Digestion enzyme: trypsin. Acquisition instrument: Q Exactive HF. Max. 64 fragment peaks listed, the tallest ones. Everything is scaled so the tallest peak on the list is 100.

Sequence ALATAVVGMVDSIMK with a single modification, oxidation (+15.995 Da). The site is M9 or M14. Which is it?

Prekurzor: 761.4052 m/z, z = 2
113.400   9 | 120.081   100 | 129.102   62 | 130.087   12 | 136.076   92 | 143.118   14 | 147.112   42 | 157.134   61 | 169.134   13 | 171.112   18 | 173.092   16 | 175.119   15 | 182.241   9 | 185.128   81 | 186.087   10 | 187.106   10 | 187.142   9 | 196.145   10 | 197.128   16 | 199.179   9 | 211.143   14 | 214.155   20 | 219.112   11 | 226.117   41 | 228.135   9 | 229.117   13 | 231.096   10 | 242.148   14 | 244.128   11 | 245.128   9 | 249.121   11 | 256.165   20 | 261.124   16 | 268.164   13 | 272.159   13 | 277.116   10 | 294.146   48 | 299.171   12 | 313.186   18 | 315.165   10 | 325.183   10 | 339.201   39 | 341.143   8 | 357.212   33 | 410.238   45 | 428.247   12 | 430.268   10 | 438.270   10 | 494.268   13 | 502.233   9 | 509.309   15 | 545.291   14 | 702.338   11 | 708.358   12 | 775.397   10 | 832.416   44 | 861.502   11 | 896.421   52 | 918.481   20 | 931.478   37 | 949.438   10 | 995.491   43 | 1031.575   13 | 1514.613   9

Assigned site M14: ALATAVVGMVDSIM(+15.99)K. Modification at M14 explains y2 at 294.146, y4 at 494.268 and y6 at 708.358; modification at M9 does not.

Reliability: almost certain, 99%
Peak identities: y1-H2O = 129.102, y1-NH3 = 130.087, y1 = 147.112, a2 = 157.134, b2 = 185.128, internal ATA-H2O = 226.117, internal ATA = 244.128, b3 = 256.165, internal TAV = 272.159, y2 = 294.146, b4-H2O = 339.201, b4 = 357.212, b5-H2O = 410.238, b5 = 428.247, y4-CH4SO = 430.268, y4 = 494.268, b6-H2O = 509.309, y5-CH4SO = 545.291, y6 = 708.358, y7-CH4SO = 775.397, y8-CH4SO = 832.416, y8 = 896.421, y9-CH4SO = 931.478, y9 = 995.491